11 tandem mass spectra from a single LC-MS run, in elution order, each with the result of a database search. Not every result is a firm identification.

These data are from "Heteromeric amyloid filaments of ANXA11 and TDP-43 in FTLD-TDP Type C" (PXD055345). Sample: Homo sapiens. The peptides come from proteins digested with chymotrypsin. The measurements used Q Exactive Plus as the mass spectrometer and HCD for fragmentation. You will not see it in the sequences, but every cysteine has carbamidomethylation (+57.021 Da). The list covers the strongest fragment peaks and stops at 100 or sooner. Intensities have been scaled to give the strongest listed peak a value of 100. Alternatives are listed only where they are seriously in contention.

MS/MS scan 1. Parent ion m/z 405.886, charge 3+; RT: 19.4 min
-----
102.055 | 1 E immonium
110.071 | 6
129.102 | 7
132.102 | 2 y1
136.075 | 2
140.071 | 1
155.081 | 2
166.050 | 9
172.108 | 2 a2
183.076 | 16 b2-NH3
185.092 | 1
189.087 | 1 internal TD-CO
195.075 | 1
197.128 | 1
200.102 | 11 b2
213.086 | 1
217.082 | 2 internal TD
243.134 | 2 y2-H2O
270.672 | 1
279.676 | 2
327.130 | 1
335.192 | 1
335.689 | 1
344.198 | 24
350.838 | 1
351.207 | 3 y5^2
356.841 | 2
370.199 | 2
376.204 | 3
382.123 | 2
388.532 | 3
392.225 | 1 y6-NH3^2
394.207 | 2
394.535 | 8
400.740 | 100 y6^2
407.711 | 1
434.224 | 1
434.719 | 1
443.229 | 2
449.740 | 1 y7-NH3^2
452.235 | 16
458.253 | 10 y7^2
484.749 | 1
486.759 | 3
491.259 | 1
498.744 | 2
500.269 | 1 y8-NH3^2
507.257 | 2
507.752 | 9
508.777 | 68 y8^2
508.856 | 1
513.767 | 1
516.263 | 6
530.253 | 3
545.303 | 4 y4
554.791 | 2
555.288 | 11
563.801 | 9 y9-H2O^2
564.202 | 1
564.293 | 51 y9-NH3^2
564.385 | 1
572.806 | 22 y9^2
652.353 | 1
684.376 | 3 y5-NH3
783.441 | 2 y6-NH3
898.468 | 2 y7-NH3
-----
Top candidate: AQTDVRQREL, very high
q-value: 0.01
Source protein: Plectin (PLEC, Q15149)
Taxon: Homo sapiens
Residues the ladder does not order: Q7-E9

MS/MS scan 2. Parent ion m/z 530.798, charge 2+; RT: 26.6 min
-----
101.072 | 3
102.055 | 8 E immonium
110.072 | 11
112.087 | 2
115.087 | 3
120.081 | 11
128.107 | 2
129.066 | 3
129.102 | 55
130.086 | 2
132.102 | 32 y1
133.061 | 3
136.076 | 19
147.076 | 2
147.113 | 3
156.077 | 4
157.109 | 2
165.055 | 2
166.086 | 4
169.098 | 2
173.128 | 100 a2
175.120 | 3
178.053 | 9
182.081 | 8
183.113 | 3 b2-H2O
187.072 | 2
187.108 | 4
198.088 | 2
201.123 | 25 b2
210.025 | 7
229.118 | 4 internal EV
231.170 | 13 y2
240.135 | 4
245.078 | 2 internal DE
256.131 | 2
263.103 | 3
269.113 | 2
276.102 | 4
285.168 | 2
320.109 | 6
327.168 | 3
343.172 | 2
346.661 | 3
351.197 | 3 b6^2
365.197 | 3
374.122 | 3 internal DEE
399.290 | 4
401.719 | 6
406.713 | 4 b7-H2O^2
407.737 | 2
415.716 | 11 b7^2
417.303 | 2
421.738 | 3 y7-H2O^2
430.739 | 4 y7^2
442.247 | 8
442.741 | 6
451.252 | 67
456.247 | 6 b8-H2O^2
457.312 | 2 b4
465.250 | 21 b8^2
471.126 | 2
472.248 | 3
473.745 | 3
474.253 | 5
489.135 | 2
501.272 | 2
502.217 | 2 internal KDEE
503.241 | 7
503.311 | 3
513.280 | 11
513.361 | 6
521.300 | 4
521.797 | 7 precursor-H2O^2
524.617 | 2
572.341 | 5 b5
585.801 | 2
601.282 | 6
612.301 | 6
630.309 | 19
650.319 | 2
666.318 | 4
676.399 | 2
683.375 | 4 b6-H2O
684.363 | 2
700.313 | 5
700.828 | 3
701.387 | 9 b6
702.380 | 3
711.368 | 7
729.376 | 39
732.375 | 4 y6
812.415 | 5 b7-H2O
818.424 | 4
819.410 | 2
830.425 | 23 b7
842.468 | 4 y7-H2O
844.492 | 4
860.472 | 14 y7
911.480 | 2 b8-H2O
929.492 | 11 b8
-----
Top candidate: SIKKDEEVL, high
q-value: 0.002
Residues the ladder does not order: S1-I2

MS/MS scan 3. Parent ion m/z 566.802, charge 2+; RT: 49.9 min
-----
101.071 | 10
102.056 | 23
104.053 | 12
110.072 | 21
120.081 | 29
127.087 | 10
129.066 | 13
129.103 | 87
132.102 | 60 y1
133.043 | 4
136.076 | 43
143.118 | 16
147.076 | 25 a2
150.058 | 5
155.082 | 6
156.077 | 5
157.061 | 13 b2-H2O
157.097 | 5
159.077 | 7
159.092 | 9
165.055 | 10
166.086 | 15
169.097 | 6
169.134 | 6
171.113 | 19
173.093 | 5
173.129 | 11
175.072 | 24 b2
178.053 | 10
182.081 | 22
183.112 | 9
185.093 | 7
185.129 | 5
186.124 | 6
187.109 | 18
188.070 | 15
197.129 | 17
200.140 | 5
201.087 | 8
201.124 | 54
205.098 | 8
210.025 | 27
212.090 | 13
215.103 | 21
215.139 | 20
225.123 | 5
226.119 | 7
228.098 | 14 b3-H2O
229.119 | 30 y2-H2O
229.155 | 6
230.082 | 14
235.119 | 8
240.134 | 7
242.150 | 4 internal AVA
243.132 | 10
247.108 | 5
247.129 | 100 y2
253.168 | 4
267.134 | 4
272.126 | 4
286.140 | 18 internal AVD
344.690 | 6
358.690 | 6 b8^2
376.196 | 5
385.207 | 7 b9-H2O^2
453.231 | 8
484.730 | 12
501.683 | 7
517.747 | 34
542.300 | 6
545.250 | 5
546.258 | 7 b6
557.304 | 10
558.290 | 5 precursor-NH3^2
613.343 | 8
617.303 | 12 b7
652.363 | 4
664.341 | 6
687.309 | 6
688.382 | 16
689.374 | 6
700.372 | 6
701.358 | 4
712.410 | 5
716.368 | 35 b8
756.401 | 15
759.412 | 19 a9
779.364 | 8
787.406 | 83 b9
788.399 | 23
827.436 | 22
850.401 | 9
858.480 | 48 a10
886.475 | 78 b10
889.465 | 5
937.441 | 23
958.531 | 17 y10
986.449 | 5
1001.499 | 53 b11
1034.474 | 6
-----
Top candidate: SSAGSRAVAVDL, high
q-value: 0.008
Source protein: Polyribonucleotide nucleotidyltransferase 1, mitochondrial (PNPT1, Q8TCS8)
Taxon: Homo sapiens
Residues the ladder does not order: A3-R6

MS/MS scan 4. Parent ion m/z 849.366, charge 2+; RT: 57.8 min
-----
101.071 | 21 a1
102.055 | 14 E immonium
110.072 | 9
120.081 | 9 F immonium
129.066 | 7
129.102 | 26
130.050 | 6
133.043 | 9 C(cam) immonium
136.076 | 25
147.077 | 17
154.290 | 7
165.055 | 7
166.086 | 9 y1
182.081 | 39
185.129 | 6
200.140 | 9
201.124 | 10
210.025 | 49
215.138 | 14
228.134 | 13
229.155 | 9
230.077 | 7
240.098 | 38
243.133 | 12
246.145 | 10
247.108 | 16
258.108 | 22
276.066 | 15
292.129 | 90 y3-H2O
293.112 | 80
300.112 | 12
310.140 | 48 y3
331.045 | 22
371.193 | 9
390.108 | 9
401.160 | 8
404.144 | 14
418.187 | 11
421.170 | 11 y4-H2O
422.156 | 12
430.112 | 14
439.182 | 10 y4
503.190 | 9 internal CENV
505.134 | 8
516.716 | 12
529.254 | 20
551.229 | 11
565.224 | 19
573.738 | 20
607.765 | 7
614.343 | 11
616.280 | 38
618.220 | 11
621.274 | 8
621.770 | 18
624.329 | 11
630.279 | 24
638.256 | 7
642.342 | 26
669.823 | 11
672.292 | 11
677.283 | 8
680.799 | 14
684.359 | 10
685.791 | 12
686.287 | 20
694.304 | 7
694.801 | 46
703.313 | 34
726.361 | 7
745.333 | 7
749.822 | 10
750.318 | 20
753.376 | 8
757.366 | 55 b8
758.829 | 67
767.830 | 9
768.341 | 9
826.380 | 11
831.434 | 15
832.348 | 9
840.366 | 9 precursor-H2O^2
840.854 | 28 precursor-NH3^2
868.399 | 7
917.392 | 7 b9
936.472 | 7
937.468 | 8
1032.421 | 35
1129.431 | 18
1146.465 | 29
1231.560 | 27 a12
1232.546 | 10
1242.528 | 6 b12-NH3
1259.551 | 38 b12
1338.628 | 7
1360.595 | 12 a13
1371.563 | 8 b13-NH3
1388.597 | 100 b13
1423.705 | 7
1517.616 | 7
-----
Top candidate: QGVCGAALCENVEGSF, high; alternatively INGGQDCPGVNFEYQ, very low
More than one sequence is compatible with the scan.
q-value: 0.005
Source protein: Latent-transforming growth factor beta-binding protein 4 (LTBP4, Q8N2S1)
Taxon: Homo sapiens
Residues the ladder does not order: Q1-L8, E10-V12, G14-S15

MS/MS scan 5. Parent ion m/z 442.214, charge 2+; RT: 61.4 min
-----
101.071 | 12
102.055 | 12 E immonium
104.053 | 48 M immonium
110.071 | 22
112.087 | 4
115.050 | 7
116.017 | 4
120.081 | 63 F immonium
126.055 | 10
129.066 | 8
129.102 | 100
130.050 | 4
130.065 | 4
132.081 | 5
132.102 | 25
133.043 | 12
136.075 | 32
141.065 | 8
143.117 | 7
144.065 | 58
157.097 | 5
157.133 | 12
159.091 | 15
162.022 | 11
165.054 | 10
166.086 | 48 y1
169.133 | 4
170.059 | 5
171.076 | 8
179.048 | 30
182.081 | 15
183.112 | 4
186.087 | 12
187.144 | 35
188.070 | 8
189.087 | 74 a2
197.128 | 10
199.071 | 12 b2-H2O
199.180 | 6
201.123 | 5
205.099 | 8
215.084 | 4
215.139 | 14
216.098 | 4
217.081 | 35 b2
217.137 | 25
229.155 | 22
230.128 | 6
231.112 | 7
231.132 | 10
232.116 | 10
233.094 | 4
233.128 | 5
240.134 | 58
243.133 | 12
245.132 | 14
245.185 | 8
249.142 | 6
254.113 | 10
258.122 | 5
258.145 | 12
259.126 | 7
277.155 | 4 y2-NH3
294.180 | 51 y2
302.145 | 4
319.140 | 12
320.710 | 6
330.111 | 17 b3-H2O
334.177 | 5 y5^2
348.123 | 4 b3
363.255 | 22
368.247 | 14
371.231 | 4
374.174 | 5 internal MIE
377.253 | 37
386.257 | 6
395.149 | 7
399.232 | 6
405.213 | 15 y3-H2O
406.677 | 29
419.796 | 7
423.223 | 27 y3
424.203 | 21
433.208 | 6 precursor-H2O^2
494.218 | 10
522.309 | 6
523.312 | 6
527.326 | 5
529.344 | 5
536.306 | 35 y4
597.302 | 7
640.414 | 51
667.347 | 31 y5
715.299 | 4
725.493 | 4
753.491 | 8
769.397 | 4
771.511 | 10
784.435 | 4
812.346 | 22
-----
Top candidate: DTMIEKF, high
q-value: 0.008
Source protein: Receptor-type tyrosine-protein phosphatase zeta (PTPRZ1, P23471)
Taxon: Homo sapiens
Residues the ladder does not order: D1-T2

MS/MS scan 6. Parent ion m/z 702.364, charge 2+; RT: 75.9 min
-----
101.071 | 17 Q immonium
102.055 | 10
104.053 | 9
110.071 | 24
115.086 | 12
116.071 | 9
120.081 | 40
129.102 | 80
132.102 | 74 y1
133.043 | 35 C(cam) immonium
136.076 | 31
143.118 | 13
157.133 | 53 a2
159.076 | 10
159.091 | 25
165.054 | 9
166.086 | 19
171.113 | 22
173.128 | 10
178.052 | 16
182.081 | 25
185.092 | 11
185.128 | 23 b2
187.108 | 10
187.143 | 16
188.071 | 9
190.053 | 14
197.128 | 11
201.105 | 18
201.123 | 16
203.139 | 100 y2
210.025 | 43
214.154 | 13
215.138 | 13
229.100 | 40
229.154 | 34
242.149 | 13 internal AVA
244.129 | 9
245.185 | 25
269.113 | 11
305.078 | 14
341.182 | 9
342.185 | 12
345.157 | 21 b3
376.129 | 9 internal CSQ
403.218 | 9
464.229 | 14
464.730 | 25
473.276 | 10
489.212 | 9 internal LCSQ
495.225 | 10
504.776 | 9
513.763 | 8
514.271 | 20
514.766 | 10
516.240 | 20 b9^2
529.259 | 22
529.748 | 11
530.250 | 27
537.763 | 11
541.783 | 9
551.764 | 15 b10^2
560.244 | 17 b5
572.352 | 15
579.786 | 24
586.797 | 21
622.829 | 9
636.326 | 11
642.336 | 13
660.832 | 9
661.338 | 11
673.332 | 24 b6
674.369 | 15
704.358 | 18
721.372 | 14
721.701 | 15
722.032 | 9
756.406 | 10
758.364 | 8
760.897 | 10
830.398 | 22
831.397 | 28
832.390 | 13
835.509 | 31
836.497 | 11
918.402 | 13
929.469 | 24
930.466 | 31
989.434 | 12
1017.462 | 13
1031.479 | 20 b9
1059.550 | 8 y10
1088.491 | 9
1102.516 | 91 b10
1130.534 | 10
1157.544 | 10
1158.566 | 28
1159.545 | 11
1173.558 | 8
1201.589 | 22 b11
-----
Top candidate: ALCSQLKDDAVAL, high
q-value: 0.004
Source protein: Peroxisomal acyl-coenzyme A oxidase 3 (ACOX3, O15254)
Taxon: Homo sapiens
Residues the ladder does not order: A1-L2, S4-Q5, K7-D9

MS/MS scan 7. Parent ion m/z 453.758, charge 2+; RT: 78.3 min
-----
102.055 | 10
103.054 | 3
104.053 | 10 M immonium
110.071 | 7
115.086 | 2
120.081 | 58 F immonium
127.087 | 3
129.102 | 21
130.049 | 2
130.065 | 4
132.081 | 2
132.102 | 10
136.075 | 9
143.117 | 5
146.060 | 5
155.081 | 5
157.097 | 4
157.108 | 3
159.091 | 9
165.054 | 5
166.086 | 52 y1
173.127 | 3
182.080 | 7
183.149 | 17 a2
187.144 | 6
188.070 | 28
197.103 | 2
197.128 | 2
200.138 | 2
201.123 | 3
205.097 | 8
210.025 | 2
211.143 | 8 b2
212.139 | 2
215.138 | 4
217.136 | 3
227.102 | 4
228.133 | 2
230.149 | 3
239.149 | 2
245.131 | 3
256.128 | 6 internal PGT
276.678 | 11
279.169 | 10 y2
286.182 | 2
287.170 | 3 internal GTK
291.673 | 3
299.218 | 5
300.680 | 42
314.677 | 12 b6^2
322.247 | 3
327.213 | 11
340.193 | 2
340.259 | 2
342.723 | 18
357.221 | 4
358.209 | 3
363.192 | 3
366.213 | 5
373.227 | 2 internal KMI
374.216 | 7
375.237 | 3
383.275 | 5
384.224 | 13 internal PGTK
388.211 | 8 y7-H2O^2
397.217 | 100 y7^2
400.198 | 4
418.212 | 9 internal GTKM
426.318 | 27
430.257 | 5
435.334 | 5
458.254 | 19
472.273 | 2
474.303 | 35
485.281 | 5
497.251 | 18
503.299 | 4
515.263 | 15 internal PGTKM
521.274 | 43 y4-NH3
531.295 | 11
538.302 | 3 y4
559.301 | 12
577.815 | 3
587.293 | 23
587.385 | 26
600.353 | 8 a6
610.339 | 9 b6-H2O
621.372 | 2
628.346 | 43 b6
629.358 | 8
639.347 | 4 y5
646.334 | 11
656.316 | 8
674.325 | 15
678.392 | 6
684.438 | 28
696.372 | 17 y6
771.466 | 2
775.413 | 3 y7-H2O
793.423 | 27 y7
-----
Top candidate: IPGTKMIF, high
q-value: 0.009
Residues the ladder does not order: K5-M6
Probably mixed in: RGIMESPIVRSL (3+), giving 132.102 is y1, 327.213 is b3, 458.254 is b4, 474.303 is y4, 587.293 is b5, 587.385 is y5, 674.325 is b6, 684.438 is y6, 771.466 is y7

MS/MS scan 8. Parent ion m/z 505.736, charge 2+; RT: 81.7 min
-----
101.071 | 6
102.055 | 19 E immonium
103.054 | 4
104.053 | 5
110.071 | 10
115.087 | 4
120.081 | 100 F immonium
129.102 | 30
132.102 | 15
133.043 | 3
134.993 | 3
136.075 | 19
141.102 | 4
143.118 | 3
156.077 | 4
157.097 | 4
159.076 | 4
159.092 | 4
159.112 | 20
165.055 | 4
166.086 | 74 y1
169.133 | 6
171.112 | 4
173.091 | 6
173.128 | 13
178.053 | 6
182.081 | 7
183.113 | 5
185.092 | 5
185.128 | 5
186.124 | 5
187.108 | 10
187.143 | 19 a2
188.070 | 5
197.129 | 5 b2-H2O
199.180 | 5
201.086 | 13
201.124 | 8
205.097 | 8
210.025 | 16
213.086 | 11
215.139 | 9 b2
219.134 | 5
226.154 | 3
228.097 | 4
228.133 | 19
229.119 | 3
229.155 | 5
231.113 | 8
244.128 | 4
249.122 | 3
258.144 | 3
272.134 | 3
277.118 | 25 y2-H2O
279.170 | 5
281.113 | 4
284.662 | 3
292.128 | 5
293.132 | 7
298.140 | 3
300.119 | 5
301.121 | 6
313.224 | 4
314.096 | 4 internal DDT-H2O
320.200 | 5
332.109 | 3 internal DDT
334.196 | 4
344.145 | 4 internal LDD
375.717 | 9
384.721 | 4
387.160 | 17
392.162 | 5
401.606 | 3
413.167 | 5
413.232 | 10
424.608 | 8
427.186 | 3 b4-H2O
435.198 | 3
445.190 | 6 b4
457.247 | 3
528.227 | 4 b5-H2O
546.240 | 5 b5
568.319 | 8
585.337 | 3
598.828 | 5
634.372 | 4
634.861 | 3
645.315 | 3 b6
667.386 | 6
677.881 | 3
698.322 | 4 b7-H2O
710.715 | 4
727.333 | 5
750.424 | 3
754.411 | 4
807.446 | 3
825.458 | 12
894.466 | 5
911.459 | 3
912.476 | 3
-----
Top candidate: TLDDTVAEF, high
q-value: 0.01
Source protein: Diphosphomevalonate decarboxylase (MVD, P53602)
Taxon: Homo sapiens
Residues the ladder does not order: T1-L2, A7-E8

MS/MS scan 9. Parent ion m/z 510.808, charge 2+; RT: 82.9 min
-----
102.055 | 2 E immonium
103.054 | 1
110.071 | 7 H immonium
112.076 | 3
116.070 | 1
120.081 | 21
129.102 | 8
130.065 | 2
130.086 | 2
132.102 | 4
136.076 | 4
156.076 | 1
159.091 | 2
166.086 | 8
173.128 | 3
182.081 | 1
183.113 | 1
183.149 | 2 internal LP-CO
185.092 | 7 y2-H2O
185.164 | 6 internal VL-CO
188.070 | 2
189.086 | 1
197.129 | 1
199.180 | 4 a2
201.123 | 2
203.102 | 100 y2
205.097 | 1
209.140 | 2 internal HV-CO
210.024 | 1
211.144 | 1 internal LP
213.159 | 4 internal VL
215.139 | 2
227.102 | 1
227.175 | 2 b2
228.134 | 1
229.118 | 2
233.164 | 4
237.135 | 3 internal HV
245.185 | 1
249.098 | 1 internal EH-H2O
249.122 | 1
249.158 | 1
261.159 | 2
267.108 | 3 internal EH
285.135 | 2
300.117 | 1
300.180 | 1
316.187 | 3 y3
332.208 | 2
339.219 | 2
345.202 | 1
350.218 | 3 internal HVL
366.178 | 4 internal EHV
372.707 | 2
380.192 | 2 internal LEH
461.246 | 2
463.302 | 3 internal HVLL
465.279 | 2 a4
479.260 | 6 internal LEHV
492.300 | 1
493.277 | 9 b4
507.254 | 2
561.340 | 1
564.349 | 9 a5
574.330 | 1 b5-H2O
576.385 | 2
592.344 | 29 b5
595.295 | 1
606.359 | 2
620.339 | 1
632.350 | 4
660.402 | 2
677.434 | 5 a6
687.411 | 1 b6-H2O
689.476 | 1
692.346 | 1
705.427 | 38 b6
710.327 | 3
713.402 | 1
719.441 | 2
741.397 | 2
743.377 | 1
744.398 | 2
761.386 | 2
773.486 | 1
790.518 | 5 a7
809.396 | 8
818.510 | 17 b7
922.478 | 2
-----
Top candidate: LLEHVLLPS, high
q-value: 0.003
Source protein: Transmembrane and coiled-coil domains protein 2 (TMCC2, O75069)
Taxon: Homo sapiens
Residues the ladder does not order: E3-H4, P8-S9

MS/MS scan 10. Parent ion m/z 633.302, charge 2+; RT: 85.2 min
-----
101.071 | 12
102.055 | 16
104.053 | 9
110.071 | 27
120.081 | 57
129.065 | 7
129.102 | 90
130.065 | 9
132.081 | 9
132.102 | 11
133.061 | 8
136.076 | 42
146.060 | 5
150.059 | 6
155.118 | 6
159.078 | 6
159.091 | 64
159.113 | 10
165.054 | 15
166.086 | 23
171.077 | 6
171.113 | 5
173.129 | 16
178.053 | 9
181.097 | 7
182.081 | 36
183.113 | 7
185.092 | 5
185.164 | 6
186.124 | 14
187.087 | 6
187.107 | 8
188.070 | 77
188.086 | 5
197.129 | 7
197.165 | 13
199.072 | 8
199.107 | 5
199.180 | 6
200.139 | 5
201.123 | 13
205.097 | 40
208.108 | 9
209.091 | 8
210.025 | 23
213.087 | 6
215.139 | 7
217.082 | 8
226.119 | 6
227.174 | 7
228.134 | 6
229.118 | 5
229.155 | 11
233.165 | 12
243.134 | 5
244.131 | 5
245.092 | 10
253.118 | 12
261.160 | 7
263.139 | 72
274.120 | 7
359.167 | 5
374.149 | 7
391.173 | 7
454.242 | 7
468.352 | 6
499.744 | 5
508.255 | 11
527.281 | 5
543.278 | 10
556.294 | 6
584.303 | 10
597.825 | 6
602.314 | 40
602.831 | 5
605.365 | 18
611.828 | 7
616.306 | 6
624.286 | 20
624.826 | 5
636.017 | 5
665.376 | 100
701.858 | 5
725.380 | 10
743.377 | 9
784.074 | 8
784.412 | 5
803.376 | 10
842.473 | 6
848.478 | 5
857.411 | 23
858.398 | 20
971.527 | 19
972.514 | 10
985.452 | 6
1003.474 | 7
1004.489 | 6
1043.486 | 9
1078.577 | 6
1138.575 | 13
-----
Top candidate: none found

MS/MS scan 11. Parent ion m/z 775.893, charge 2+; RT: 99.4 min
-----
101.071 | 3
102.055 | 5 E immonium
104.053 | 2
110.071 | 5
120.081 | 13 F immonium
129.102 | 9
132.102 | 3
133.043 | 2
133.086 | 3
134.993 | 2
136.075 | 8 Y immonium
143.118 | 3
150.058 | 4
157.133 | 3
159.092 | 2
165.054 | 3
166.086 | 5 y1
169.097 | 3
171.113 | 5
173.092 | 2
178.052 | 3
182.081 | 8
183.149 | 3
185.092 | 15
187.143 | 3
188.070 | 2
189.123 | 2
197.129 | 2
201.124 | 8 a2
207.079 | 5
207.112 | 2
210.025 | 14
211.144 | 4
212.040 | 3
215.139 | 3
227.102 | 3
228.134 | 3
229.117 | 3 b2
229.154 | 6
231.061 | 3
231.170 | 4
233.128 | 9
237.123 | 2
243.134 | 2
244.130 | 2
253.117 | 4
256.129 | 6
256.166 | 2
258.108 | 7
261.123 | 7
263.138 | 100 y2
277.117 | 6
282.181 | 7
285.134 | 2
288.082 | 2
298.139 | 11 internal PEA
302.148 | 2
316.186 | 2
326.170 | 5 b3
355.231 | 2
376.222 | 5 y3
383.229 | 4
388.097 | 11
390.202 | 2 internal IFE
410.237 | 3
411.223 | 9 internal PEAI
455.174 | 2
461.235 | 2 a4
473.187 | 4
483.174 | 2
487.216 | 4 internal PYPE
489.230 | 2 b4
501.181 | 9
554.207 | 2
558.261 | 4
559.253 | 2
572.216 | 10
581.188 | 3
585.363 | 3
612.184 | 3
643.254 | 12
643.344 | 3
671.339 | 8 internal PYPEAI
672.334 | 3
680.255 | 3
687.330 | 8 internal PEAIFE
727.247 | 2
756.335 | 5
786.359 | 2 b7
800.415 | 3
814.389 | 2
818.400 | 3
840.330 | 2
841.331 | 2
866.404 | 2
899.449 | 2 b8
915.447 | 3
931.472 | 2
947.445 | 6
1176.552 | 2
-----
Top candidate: DLPYPEAIFELPF, high
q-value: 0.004
Source protein: NAD-dependent protein deacetylase sirtuin-3, mitochondrial (SIRT3, Q9NTG7)
Taxon: Homo sapiens
Residues the ladder does not order: D1-L2, P5-A7, F9-E10